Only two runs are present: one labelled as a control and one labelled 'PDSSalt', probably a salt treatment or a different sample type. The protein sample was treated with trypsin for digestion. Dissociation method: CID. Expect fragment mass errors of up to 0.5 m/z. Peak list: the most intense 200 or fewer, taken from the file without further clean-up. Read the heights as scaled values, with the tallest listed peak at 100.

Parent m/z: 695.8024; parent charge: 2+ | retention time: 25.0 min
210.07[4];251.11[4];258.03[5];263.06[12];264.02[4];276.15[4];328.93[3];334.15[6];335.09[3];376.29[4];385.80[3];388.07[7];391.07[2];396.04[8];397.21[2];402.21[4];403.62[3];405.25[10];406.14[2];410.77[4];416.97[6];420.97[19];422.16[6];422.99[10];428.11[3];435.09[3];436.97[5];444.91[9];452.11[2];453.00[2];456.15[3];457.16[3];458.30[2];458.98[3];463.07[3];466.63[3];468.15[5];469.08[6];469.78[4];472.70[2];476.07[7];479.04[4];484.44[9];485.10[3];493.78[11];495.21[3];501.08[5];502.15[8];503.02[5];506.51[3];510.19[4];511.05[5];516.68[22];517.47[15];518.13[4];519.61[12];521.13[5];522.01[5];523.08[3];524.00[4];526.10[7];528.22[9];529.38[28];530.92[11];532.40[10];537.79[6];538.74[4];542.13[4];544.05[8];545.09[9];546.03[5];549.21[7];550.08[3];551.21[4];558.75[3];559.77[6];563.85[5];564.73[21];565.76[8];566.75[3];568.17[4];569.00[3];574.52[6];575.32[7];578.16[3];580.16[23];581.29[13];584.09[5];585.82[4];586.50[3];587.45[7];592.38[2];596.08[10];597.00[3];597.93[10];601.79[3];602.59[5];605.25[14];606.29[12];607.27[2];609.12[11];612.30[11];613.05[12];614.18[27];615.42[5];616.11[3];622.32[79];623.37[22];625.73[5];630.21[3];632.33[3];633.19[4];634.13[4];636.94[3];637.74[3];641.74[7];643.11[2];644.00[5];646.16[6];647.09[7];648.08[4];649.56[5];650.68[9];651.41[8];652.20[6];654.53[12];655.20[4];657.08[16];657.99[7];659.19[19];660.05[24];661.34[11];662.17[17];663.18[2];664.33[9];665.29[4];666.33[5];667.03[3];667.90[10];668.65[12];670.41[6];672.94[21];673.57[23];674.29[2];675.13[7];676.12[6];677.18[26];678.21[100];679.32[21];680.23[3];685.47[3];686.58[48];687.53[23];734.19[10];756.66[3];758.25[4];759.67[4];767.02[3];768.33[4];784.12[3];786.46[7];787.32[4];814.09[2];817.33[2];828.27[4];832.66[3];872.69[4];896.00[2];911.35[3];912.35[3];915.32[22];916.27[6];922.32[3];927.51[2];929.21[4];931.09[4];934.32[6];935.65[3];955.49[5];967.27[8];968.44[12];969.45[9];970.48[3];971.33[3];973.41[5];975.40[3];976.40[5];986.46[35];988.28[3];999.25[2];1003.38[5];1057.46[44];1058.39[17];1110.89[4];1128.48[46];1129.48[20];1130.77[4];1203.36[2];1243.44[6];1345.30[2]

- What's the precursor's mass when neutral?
  Subtract 1.00728 from the m/z and multiply the result by 2: 1389.590 Da.

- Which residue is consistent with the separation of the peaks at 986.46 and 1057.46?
  Gap: 71.00 | Match: alanine (A) | Residue mass: 71.04

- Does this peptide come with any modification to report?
  Modifications to report: none.

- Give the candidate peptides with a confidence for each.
  KAAADAEEEAAADE, very high

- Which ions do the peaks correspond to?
  263.06,y2
334.15,y3
405.25,y4
406.14,y4 isotope
457.16,b5
476.07,y5
510.19,b6-H2O
528.22,b6
529.38,b11++
605.25,y6
622.32,b13++
686.58,precursor-H2O++
734.19,y7
768.33,b8-H2O
915.32,b9
934.32,y9
968.44,b10-H2O
969.45,b10-H2O isotope
986.46,b10
1057.46,b11
1058.39,b11 isotope
1128.48,b12
1129.48,b12 isotope
1243.44,b13

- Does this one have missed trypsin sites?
  The peptide has 1, after K1.

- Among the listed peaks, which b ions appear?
  b5, b6, b9, b10, b11, b12 and b13.

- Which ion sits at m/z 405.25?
  Assignment for m/z 405.25: y4, i.e. the last 4 residues (AADE), charge 1+.